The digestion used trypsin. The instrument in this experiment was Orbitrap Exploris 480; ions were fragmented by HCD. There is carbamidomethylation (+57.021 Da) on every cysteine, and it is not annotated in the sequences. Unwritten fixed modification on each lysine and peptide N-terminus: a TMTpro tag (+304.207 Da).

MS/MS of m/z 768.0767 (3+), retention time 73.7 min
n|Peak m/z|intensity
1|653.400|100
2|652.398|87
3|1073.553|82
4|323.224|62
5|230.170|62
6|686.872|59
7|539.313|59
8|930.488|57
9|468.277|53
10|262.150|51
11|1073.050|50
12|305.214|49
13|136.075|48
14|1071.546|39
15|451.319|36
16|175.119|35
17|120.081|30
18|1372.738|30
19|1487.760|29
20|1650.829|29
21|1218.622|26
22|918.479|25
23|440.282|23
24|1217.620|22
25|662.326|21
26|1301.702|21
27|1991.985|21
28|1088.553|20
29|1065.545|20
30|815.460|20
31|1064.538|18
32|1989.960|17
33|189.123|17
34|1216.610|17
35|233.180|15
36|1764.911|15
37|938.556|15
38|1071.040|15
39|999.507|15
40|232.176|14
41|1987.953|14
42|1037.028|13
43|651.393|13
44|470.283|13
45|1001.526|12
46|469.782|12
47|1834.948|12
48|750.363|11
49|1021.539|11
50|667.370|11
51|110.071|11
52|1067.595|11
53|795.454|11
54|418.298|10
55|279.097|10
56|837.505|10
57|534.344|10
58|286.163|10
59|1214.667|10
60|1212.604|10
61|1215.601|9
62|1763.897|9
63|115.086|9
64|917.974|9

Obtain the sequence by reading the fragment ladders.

A precursor at m/z 768.0767 with charge 3+ means a neutral mass of 2301.208 Da.

y series (read from the C-terminus; start 19.018, water plus a proton):
y1 175.119: +156.101 = R
y2 262.150: +87.031 = S
y(n) 837.505: +575.355 = a gap, left open
y(n) 938.556: +101.051 = T
y(n) 1067.595: +129.039 = E
y(n) 1214.667: +147.072 = F
y(n) 1301.702: +87.035 = S
y(n) 1372.738: +71.036 = A
y(n) 1487.760: +115.022 = D
y(n) 1650.829: +163.069 = Y
y(n) 1763.897: +113.068 = L/I
y(n) 1834.948: +71.051 = A
Taking the last y ion from MH+ leaves 467.27 = Y with the terminal +304.21

Take a proton (1.007) as the start and read the b series from the N-terminus:
b1 468.277: +467.270 = Y with the terminal +304.21
b2 539.313: +71.036 = A
b3 652.398: +113.085 = L/I
b4 815.460: +163.062 = Y
b5 930.488: +115.028 = D
b6 1001.526: +71.038 = A
b7 1088.553: +87.027 = S

Putting the steps together: YALYDASFET[575.355 Da]SR. This is not a full sequence. L is written for L/I.

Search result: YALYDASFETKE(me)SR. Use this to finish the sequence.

- K(tmtpro)E(me): calculated 575.360, observed 575.355
Its calculated mass is 2301.214 Da, and the precursor gives 2301.208.

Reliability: high, 90%
What each peak is: {"175.119": "y1+", "262.150": "y2+", "837.505": "y4+", "938.556": "y5+", "469.782": "y5++", "1067.595": "y6+", "1214.667": "y7+", "1301.702": "y8+", "1372.738": "y9+", "686.872": "y9++", "1487.760": "y10+", "1650.829": "y11+", "1763.897": "y12+", "1834.948": "y13+", "917.974": "y13++", "468.277": "b1+", "539.313": "b2+", "652.398": "b3+", "815.460": "b4+", "930.488": "b5+", "1001.526": "b6+", "1088.553": "b7+", "1217.620": "b8-H2O+", "440.282": "a1+", "279.097": "int. YD", "120.081": "immonium F", "136.075": "immonium Y", "305.214": "whole tag", "470.283": "y5++ isotope", "1218.622": "b8-H2O+ isotope", "1764.911": "y12+ isotope"}